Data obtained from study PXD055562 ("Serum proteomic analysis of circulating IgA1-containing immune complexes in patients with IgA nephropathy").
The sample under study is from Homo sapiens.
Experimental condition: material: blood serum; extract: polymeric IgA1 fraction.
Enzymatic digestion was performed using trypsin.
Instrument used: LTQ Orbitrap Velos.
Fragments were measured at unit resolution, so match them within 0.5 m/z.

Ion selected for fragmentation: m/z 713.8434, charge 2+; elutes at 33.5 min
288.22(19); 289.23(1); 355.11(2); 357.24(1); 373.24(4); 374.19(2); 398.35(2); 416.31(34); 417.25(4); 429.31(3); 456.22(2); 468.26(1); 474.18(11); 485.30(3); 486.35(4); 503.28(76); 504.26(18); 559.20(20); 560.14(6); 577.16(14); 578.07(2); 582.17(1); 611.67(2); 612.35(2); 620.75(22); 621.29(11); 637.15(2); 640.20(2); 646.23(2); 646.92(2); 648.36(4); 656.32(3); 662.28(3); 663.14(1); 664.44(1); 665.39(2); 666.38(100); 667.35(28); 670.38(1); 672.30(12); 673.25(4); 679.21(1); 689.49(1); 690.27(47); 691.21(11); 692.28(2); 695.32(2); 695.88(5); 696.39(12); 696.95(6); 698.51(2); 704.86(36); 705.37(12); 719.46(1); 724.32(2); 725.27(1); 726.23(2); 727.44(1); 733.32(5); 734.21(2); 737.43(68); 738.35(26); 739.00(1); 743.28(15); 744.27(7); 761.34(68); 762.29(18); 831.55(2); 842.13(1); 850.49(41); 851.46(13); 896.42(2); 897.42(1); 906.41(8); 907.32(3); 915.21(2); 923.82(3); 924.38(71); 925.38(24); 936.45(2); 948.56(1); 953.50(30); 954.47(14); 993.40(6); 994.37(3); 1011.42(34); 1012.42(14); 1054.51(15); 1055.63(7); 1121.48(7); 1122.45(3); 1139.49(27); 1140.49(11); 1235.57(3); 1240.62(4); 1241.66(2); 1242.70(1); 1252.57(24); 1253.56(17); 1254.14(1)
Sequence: GEWTCIAYSQLR [very strong]
PTMs: none | Elemental formula: C63H95N17O19S | Calculated monoisotopic mass: 1425.6711 Da | Explained intensity: 90% | Backbone bonds with an ion: 10 of 11 | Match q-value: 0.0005 | Protein: Fibronectin (FN1, P02751) | Species: Homo sapiens | Order not shown by the fragments: G1-E2
Explained peaks: {"288.22": "y2", "373.24": "b3", "416.31": "y3", "417.25": "y3 isotope", "456.22": "b4-H2O", "474.18": "b4", "485.30": "y4-H2O", "486.35": "y4-NH3", "503.28": "y4", "504.26": "y4 isotope", "559.20": "b5-H2O", "560.14": "b5-H2O isotope", "577.16": "b5", "578.07": "b5 isotope", "620.75": "y10 2+", "648.36": "y5-H2O", "662.28": "a6", "666.38": "y5", "667.35": "y5 isotope", "672.30": "b6-H2O", "673.25": "b6-H2O isotope", "690.27": "b6", "691.21": "b6 isotope", "704.86": "precursor-H2O 2+", "733.32": "a7", "737.43": "y6", "738.35": "y6 isotope", "743.28": "b7-H2O", "744.27": "b7-H2O isotope", "761.34": "b7", "762.29": "b7 isotope", "850.49": "y7", "851.46": "y7 isotope", "896.42": "a8", "906.41": "b8-H2O", "907.32": "b8-H2O isotope", "924.38": "b8", "925.38": "b8 isotope", "953.50": "y8", "954.47": "y8 isotope", "993.40": "b9-H2O", "994.37": "b9-H2O isotope", "1011.42": "b9", "1012.42": "b9 isotope", "1054.51": "y9", "1055.63": "y9 isotope", "1121.48": "b10-H2O", "1139.49": "b10", "1140.49": "b10 isotope", "1235.57": "b11-NH3", "1240.62": "y10", "1241.66": "y10 isotope", "1252.57": "b11", "1253.56": "b11 isotope"}